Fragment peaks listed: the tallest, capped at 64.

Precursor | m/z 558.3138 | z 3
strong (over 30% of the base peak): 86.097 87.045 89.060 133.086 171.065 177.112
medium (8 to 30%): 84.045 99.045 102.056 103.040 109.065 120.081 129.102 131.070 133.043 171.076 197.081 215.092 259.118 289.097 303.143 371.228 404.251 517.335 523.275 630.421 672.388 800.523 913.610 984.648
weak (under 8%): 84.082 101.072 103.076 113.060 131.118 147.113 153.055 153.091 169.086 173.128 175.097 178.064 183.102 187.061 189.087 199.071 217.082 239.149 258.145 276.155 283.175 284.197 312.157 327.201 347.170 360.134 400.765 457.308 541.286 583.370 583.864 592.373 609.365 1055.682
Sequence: ESLC(+57.02)QAALGLILKEK, probability 99%
Modifications: carbamidomethylation on C4
Elemental formula: C73H129N19O23S
Share of listed intensity explained: 38%
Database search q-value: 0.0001
Protein match: Methylcrotonoyl-CoA carboxylase subunit alpha, mitochondrial (MCCC1, Q96RQ3)
Residues: 506-520
Annotation: y1 147.113 | y2 276.155 | y3 404.251 | y4 517.335 | y5 630.421 | y7 800.523 | y7++ 400.765 | y8 913.610 | y8++ 457.308 | y9 984.648 | y10 1055.682 | y11++ 592.373 | y12++ 672.388 | b2 217.082 | y1-H2O 129.102 | y2-H2O 258.145 | y11-H2O++ 583.370 | y11-NH3++ 583.864 | b2-H2O 199.071 | b3-H2O 312.157 | a1 102.056 | a2 189.087 | int LGL 284.197 | int C(+57.02)QA 360.134 | int LKE 371.228 | imm E-H2O 84.045 | imm K-NH3 84.082 | imm L/I 86.097 | imm Q 101.072 | imm C(cam) 133.043

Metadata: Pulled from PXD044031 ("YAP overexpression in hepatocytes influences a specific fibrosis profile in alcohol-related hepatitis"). This sample is of Homo sapiens origin. Recorded for this sample: material: liver tissue; extract: insoluble fraction (RIPA pellet re-extraction). Protease used: trypsin. Acquisition: HCD on Q Exactive Plus.